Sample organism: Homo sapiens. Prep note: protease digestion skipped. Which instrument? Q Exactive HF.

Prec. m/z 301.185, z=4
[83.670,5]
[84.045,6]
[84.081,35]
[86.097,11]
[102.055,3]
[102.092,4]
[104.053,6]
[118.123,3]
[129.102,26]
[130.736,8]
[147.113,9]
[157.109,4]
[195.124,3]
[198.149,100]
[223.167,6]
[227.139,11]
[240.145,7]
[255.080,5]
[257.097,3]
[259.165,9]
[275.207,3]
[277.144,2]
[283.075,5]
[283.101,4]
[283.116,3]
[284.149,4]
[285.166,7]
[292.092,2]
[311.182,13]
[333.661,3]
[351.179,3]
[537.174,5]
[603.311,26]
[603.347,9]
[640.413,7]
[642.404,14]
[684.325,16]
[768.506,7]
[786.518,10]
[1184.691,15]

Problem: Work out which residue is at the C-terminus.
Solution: Lysine (K).

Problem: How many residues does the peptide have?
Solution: 9 residues.

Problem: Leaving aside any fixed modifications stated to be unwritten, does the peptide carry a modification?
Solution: No.

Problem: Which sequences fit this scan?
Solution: RQMERILKK, 0.99

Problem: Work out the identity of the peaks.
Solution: immonium E-H2O at 84.045; immonium K-NH3 at 84.081; immonium L/I at 86.097; immonium E at 102.055; immonium M at 104.053; y1-H2O at 129.102; y1 at 147.113; y2 at 275.207; b2 at 285.166; b5++ at 351.179; b5-NH3 at 684.325; y6-H2O at 768.506; y6 at 786.518